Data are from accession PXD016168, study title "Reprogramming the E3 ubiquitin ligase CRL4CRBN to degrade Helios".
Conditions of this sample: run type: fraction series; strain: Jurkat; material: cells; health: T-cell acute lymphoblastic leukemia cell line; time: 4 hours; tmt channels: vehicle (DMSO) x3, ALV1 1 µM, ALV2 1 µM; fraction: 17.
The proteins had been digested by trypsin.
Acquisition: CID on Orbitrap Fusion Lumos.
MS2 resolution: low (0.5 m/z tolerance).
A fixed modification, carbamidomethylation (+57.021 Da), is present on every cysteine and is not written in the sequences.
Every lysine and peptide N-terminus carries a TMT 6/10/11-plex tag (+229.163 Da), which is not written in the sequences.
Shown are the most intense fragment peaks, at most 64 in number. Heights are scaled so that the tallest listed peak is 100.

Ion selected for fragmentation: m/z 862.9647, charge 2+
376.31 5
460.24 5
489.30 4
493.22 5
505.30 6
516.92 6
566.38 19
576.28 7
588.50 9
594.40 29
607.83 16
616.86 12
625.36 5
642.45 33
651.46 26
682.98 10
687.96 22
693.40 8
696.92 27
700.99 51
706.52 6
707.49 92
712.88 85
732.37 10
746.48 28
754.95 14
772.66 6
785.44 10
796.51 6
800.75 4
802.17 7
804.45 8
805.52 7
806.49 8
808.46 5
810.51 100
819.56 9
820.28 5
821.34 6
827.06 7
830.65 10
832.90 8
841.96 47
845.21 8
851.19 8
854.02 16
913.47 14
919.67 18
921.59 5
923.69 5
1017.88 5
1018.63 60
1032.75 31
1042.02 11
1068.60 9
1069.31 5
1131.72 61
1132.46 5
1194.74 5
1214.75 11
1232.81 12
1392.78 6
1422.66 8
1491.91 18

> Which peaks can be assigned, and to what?
493.22  y4
693.40  y6
806.49  y7
921.59  y8
1018.63  y9
1131.72  y10
707.49  b4
804.45  b5
919.67  b6
1032.75  b7
516.92  b7²⁺
1232.81  b9
1392.78  b10
1491.91  b11
746.48  b11²⁺
810.51  b12²⁺
1214.75  b9-H2O
566.38  a3
594.40  y5 or b3
854.02  precursor-H2O²⁺

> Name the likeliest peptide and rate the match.
1) NHLLPDIVTCVQS (0.99)

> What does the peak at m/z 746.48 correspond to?
mz=746.48; ion=b11²⁺; description=the first 11 residues (NHLLPDIVTCV), charge 2+